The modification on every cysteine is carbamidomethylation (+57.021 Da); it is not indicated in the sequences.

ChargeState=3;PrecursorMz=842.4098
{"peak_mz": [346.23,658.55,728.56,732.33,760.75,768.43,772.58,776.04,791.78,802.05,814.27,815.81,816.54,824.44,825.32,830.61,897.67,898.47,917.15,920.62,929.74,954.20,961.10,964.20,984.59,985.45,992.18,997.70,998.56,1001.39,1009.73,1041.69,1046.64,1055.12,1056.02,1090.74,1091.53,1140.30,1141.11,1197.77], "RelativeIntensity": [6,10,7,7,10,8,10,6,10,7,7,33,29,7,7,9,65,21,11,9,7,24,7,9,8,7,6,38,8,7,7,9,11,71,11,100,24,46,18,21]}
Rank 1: MDVADSLYSEVSNIWYNHLLR
P(correct): 0.99
Other candidates: none found
Mods: none | Theoretical neutral mass: 2524.2057 Da | From protein: MYND-type domain-containing protein (CGI_10014058, K1PK64) | Residues: 229-249 | Taxon: Magallana gigas | Order taken from the database: E10-V11, S12-I14, W15-R21
Fragment ions: y18++ 1090.74; y17++ 1055.12; y14++ 897.67; y19++ 1140.30; y16++ 997.70; y13++ 815.81; y15++ 954.20; y20++ 1197.77; y12++ 772.58; y10++ 658.55; y19+++ 760.75; y7-NH3 984.59; b7 732.33; y7 1001.39; b3 346.23

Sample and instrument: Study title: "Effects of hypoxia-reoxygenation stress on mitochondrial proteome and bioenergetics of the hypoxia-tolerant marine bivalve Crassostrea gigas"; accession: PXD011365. Sample origin: Magallana gigas. Recorded for this sample: material: gill mitochondria; extract: phosphoprotein-enriched mitochondrial proteins. Cleaved with trypsin. Fragment masses are of low resolution, good to about 0.5 m/z.